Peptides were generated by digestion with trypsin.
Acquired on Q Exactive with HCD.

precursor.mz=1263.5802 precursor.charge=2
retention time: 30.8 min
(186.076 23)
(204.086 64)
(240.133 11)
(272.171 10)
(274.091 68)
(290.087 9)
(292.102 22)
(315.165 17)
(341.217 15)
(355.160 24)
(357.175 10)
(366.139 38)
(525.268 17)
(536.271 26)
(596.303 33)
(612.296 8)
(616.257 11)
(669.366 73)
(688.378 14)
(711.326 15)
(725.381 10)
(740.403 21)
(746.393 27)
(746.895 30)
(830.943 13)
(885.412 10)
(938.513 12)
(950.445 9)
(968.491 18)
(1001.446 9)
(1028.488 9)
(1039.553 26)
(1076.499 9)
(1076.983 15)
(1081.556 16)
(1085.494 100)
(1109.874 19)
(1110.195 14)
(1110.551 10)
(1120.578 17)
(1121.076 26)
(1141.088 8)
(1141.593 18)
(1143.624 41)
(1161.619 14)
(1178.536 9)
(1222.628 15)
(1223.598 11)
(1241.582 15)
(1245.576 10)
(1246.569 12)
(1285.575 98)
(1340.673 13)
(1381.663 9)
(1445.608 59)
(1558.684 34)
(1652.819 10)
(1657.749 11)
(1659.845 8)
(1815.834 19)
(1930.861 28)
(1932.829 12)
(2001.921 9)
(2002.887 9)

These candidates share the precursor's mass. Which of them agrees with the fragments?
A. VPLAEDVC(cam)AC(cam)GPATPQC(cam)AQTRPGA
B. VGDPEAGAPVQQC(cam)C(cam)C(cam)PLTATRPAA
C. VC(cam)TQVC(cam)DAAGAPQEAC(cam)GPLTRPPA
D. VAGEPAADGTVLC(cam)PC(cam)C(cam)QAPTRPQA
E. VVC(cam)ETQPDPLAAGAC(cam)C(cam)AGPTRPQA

D

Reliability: secure
Ion assignments:
m/z 315.17: y3
m/z 669.37: y6
m/z 740.40: y7
m/z 1028.49: y9
m/z 1285.58: y11
m/z 1445.61: y12
m/z 1558.68: y13
m/z 1657.75: y14
m/z 1815.83: y16
m/z 1930.86: y17
m/z 2001.92: y18
m/z 1001.45: y18^2
m/z 1085.49: y20^2
m/z 1178.54: y22^2
m/z 357.18: b4
m/z 525.27: b6
m/z 596.30: b7
m/z 711.33: b8
m/z 1081.56: b12
m/z 1241.58: b13
m/z 1076.50: y20-H2O^2
m/z 1076.98: y20-NH3^2
m/z 950.45: b11-H2O
m/z 240.13: int(PAA)
m/z 355.16: int(AGEP)